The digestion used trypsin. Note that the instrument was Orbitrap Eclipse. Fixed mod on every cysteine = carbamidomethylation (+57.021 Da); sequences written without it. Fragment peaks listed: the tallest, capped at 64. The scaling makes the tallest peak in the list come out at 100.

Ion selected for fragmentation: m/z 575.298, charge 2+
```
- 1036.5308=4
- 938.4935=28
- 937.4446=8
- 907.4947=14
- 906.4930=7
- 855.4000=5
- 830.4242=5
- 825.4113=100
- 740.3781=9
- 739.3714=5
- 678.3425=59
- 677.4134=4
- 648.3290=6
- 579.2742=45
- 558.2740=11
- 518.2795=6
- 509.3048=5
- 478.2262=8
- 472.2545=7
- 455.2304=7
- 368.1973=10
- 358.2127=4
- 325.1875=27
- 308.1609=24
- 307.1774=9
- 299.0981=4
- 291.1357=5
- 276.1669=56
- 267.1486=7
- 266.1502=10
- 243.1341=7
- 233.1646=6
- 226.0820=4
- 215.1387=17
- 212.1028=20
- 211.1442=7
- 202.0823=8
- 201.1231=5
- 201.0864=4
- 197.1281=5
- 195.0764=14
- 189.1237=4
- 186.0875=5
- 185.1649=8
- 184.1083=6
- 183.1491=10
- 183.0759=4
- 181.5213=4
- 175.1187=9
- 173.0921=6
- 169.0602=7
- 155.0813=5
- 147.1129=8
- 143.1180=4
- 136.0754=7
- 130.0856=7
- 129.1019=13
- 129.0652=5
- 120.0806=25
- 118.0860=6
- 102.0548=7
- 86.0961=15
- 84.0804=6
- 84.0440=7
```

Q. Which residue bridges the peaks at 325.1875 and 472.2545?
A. That is a gap of 147.0670, so it matches phenylalanine (F) (residue mass 147.0684).

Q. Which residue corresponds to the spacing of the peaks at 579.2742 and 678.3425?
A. The distance between the peaks is 99.0683, which fits the residue mass of valine (V), 99.0684.

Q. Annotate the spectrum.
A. 86.0961 Imm-L/I, 120.0806 Imm-F, 175.1187 y1, 183.1491 internal-PL-CO, 184.1083 a2, 195.0764 b2-NH3, 201.1231 internal-VT, 211.1442 internal-PL, 212.1028 b2, 276.1669 y2, 307.1774 b3-H2O, 308.1609 b3-NH3, 325.1875 b3, 358.2127 internal-PLF, 455.2304 b4-NH3, 472.2545 b4, 478.2262 y4, 518.2795 y9²⁺, 579.2742 y5, 678.3425 y6, 825.4113 y7, 938.4935 y8

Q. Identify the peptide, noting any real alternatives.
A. NPLFVTSDTR - confident

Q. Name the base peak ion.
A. What appears at m/z 825.4113 is y7, namely the last 7 residues (FVTSDTR), charge 1+.

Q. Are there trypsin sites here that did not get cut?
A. No site was missed.

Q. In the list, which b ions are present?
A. b2, b3 and b4.

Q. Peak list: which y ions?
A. y1, y2, y4, y5, y6, y7, y8 and y9.